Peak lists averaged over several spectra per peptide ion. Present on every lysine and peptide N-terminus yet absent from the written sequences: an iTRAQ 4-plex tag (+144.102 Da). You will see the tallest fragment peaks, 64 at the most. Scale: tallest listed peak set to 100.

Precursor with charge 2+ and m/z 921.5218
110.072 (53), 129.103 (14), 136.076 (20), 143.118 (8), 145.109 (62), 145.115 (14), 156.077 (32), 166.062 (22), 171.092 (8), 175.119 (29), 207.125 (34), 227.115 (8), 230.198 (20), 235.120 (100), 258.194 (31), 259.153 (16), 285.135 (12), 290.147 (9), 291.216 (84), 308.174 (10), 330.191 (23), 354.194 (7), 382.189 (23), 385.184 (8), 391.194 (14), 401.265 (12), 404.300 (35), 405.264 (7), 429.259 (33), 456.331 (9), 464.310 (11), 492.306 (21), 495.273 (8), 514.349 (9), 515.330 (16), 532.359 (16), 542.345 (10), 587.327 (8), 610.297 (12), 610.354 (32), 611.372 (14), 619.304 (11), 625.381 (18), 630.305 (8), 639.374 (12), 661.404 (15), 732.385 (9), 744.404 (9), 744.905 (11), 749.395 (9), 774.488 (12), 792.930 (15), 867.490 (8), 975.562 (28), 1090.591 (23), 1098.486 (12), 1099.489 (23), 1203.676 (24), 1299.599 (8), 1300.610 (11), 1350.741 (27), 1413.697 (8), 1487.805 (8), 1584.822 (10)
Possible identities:
  LPHFIDSNLEQIK, very high
Modified residues: only the fixed ones
Elemental formula: C79[13C]6H136N20[15N]2O23
Monoisotopic mass: 1841.0291 Da
Intensity explained: 49%
Explained peaks:
  291.216 y1+
  404.300 y2+
  532.359 y3+
  661.404 y4+
  774.488 y5+
  975.562 y7+
  1090.591 y8+
  1203.676 y9+
  1350.741 y10+
  1487.805 y11+
  744.404 y11++
  792.930 y12++
  258.194 b1+
  492.306 b3+
  639.374 b4+
  867.490 b6+
  514.349 y3-H2O+
  515.330 y3-NH3+
  230.198 a1+
  464.310 a3+
  611.372 a4+
  382.189 internal PHF
  495.273 internal PHFI
  610.297 internal PHFID
  110.072 imm(H)
  145.109 whole tag
  744.905 y11++ isotope

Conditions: Sample source (organism): Plasmodium falciparum. Fragmentation | HCD.